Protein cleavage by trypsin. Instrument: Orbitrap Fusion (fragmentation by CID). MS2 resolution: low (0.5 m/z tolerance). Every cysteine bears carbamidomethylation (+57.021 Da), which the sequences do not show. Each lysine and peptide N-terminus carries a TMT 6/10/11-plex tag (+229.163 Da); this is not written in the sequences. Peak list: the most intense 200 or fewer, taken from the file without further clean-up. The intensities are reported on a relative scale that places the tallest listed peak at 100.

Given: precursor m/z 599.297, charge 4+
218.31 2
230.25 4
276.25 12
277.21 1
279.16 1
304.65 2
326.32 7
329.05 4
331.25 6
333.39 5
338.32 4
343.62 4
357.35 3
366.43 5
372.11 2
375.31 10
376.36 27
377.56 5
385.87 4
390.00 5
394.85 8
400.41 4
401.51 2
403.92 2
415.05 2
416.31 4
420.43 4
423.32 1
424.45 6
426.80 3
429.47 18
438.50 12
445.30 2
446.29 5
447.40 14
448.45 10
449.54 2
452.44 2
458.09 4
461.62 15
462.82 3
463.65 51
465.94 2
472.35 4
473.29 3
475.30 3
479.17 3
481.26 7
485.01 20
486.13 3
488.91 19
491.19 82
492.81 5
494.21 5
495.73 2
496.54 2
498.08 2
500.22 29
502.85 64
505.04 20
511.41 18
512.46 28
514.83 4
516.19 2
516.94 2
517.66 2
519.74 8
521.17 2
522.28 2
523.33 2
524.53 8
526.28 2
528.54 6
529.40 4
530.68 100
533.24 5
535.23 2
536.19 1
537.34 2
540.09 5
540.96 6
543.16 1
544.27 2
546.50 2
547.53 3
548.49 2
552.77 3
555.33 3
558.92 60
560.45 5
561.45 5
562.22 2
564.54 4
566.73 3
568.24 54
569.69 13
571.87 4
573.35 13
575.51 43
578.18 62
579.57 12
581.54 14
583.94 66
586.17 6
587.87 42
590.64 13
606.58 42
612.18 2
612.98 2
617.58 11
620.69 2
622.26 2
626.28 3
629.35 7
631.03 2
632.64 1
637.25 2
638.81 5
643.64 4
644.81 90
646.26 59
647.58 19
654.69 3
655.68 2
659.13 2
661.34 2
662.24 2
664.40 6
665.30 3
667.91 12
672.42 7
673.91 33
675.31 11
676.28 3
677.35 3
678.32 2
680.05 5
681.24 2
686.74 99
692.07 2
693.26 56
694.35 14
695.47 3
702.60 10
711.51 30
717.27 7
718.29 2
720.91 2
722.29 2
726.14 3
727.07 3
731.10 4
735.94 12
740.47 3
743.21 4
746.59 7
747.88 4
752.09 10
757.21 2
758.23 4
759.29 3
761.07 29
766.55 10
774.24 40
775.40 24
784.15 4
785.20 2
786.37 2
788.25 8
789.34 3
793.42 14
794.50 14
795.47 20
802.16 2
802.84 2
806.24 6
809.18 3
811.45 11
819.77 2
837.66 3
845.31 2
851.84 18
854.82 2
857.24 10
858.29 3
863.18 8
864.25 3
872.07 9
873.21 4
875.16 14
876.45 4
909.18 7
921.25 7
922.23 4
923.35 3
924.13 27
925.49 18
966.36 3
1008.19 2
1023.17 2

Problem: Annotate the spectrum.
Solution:
- y1 +K, 376.36
- y3 +DS, 578.18
- y4 +D, 693.26
- y7^2 +CGL, 512.46
- y11^2, 735.94
- y12^2 +D, 793.42
- y13^2 +Y, 875.16
- y13^3, 583.94
- b4, 646.26
- b8^2, 569.69
- b9^2 +P, 617.58
- b10^2 +H, 686.74
- b11^2 +C, 766.55
- b11^3, 511.41
- b13^2 +GL, 851.84
- b13^3, 568.24
- b14^3 +D, 606.58
- b15^3 +D, 644.81
- b16^3 +S, 673.91
- y4-H2O, 675.31
- y11^3 or b7^2, 491.19
- y1+i, 377.56
- y4+i, 694.35

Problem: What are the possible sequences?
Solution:
1. LGMDYDGRPHCGLDDSK - 99%

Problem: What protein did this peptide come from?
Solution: 3'-5' exoribonuclease 1 (ERI1, Q8IV48), residues 284 to 300.

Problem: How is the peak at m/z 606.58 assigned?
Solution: m/z: 606.58 | Ion: b14^3 | Description: the first 14 residues (LGMDYDGRPHCGLD), charge 3+